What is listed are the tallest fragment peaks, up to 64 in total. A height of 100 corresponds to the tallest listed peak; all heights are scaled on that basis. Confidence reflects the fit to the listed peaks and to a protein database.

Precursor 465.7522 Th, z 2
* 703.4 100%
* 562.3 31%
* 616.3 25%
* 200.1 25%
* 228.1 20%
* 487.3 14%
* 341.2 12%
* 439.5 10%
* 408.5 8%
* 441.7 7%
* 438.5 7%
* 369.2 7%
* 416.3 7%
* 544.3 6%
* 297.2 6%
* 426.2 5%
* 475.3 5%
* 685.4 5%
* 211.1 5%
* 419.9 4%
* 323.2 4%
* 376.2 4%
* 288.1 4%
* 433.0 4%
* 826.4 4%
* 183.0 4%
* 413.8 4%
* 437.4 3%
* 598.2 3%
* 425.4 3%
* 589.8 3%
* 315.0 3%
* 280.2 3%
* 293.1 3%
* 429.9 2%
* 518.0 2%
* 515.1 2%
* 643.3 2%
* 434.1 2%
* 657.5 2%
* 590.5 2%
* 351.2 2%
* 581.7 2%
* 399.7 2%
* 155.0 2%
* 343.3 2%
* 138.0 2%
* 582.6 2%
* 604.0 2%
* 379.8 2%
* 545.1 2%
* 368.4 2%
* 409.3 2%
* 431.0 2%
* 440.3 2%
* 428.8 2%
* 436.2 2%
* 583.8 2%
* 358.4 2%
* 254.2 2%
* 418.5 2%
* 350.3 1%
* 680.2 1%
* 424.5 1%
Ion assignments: y2 +LR (288.1), y3 +Q (416.3), y5 +AE (616.3), y6 +S (703.4), b2 +NI (228.1), b6 (643.3), y6-H2O (685.4), b2-NH3 (211.1), b3-H2O (297.2), b4-NH3 (369.2), a2 (200.1), a5 (487.3)
Putative peptide: NISAEQLR
How sure: confident
Elemental formula: C38H67N13O14
Theoretical neutral mass: 929.4930 Da
Error: -3.4 ppm
Intensity explained: 53%
Bond coverage: 4 of 7
Neutral mass: 929.490 Da

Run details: Digest: trypsin. Spectra were acquired by CID fragmentation. Fragment tolerance: 0.5 m/z.